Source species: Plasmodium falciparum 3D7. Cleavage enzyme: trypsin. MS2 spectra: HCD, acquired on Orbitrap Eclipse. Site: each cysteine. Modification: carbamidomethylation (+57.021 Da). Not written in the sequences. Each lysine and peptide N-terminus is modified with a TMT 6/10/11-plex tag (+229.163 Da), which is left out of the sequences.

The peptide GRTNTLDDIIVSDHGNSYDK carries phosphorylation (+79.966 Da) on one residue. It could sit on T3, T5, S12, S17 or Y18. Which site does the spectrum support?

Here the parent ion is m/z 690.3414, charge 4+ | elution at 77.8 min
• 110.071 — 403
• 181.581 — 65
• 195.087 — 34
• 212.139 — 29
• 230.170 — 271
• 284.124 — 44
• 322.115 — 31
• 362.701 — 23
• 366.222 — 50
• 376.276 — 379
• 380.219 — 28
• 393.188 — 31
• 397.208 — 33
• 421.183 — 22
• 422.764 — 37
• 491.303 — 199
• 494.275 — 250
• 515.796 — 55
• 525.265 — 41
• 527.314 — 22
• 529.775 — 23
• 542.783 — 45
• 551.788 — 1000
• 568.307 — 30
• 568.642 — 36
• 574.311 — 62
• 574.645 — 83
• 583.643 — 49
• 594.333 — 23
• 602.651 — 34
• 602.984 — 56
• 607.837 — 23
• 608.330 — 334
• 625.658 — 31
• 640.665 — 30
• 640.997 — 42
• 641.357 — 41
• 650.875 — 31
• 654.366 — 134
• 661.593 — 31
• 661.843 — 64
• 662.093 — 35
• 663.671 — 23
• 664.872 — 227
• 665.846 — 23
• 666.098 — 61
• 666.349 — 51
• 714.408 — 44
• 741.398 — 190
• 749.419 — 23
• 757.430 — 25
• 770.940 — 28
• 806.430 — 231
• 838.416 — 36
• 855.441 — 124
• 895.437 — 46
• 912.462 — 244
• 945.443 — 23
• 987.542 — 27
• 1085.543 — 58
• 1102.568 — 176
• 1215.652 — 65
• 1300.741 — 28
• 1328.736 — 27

The modified site is S12, giving GRTNTLDDIIVS(+79.97)DHGNSYDK. Ion evidence (y7²⁺ at 525.265, y4 at 741.398 and y5 at 855.441) fits S12, not S17. The modification must be on S12, not on Y18, to fit y3 at 654.366, y4 at 741.398 and y5 at 855.441. The fragment evidence, b7²⁺ at 494.275, b8²⁺ at 551.788 and b9²⁺ at 608.330, agrees with S12 but not with T5.

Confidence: 99%
Peaks accounted for: imm(H) 110.07; int. HG 195.09; whole tag 230.17; y1 376.28; b5²⁺ 380.22; y2 491.30; b7²⁺ 494.28; y7²⁺ 525.27; b3-NH3 527.31; b8-H2O²⁺ 542.78; b8²⁺ 551.79; b9²⁺ 608.33; b4-NH3 641.36; y3 654.37; b10²⁺ 664.87; p-H3PO4⁴⁺ 665.85; p-H3PO4⁴⁺+i 666.10; p-H3PO4⁴⁺+2i 666.35; b11²⁺ 714.41; y4 741.40; b13-H3PO4²⁺ 806.43; y5-NH3 838.42; y5 855.44; y6-NH3 895.44; y6 912.46; b7 987.54; b8-NH3 1085.54; b8 1102.57; b9 1215.65; a10 1300.74; b10 1328.74